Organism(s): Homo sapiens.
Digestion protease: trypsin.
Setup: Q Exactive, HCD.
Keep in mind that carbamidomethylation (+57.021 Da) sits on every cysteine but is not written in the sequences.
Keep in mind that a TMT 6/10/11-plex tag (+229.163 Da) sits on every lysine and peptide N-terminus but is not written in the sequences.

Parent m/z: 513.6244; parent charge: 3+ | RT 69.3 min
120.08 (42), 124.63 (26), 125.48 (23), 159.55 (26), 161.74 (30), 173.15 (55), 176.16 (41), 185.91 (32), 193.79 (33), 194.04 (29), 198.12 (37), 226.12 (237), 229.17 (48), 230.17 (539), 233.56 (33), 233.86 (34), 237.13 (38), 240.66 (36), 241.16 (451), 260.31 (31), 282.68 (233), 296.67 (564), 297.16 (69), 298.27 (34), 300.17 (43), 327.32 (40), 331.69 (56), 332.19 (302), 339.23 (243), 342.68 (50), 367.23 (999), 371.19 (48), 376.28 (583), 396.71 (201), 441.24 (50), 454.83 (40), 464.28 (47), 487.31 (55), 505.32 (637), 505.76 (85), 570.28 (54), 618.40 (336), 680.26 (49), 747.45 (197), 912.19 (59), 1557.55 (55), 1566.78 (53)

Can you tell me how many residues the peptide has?
9 amino acid residues.

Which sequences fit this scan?
HPQAEEIEK
Est. probability: 99%
Alternative assignments: none close

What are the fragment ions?
b1	367.23
y2	505.32
y1	376.28
b3^2+	296.67
cleaved tag	230.17
y3	618.40
b4^2+	332.19
a1	339.23
internal-PQ	226.12
b5^2+	396.71
y4	747.45
internal-PQA	297.16
y2-H2O	487.31
b2	464.28
internal-PQ-CO	198.12

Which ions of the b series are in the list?
b1, b2, b3, b4 and b5.

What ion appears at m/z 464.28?
m/z 464.28, ion b2, the first 2 residues (HP), charge 1+.

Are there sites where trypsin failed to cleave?
None present.